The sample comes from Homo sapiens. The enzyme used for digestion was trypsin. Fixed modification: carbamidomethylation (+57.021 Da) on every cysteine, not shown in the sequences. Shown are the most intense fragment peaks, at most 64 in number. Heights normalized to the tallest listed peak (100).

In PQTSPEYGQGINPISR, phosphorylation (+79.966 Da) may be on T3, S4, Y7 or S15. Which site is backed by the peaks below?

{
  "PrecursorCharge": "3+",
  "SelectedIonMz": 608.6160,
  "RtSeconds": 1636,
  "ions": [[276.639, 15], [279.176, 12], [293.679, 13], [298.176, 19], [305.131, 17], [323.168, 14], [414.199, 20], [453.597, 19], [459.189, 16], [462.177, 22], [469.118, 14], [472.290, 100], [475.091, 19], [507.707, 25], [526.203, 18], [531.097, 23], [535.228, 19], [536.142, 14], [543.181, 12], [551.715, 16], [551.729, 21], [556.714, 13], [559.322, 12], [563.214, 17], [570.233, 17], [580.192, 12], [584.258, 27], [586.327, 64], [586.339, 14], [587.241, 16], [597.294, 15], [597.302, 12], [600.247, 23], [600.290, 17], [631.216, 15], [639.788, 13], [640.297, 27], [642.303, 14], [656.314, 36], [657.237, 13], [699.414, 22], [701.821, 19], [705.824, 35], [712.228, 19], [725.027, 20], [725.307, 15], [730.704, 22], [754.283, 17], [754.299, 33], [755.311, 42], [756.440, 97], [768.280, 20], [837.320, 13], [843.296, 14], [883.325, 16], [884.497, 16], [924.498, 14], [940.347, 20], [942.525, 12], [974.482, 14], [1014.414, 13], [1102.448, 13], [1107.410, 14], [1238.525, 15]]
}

Position of the modification: Y7. Written out: PQTSPEY[+79.9663]GQGINPISR. The observation of b(4) at 414.199, b(6) at 640.297 and y(12)(2+) at 705.824 is consistent with Y7 and inconsistent with S4. There is a fit between b(4) at 414.199, b(6) at 640.297 and y(12)(2+) at 705.824 and Y7, and none between b(4) at 414.199, b(6) at 640.297 and y(12)(2+) at 705.824 and T3. Putting the modification on Y7 matches y(4) at 472.290, y(5) at 586.327 and y(7) at 756.440; putting it on S15 does not.

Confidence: 0.99
Marked peaks:
298.176: internal-PIS
414.199: b(4)
472.290: y(4)
584.258: y(10)-17(2+)
586.327: y(5)
640.297: b(6)
699.414: y(6)
705.824: y(12)(2+)
756.440: y(7)
883.325: b(7)
884.497: y(8)
924.498: y(9)-17
940.347: b(8)
1107.410: b(10)-18
1238.525: b(11)